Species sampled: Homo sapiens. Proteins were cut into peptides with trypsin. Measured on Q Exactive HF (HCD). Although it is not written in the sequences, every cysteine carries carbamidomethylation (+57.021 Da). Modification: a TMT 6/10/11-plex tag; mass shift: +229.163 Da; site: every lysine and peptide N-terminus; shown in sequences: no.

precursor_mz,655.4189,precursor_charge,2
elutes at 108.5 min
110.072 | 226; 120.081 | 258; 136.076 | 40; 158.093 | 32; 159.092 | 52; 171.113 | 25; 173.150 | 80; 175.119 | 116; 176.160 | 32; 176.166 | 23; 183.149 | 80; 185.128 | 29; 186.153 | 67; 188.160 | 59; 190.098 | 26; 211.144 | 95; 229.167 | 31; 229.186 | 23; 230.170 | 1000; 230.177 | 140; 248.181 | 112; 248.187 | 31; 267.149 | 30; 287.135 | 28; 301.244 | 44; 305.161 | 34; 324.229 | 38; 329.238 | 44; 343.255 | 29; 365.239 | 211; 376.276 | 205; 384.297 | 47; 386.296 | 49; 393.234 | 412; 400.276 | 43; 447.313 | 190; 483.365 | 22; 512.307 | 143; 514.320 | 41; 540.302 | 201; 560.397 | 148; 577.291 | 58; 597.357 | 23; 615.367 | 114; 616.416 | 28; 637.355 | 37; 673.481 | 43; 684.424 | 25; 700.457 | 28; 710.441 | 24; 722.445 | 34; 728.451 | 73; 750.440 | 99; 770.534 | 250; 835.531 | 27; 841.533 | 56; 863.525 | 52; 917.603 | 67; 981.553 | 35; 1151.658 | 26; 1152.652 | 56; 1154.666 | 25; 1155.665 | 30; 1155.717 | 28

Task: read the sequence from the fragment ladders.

The precursor appears at m/z 655.4189 with charge 2+; its neutral mass is 1308.823 Da.

y series, read from the C-terminus, beginning at water plus a proton (19.018):
y1 376.276: +357.258 = K(+229.16)
y2 447.313: +71.037 = A
y3 560.397: +113.084 = L/I
y4 673.481: +113.084 = L/I
y5 770.534: +97.053 = P
y6 917.603: +147.069 = F
The gap from the last y ion to the whole peptide (MH+) is 392.23, which corresponds to Y with the terminal +229.16

b ions, from the N-terminus, starting at a proton (1.007):
b1 393.234: +392.227 = Y with the terminal +229.16
b2 540.302: +147.068 = F
b3 637.355: +97.053 = P
b4 750.440: +113.085 = L/I
b5 863.525: +113.085 = L/I
How far from the last b ion to MH+ minus water? 428.29 = a gap (could be A + K(+229.16), in either order)

It matches YFPLLAK, which is 1308.821 Da by calculation. The ladders do not distinguish L from I.

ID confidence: 99%
Explained peaks: y1 = 376.276 | y2 = 447.313 | y3 = 560.397 | y4 = 673.481 | y5 = 770.534 | y6 = 917.603 | b1 = 393.234 | b2 = 540.302 | b3 = 637.355 | b4 = 750.440 | b5 = 863.525 | a1 = 365.239 | a2 = 512.307 | a4 = 722.445 | a5 = 835.531 | internal PL-CO = 183.149 | internal LA = 185.128 | internal PL = 211.144 | internal PLL = 324.229 | immonium F = 120.081 | immonium Y = 136.076 | tag ion = 230.170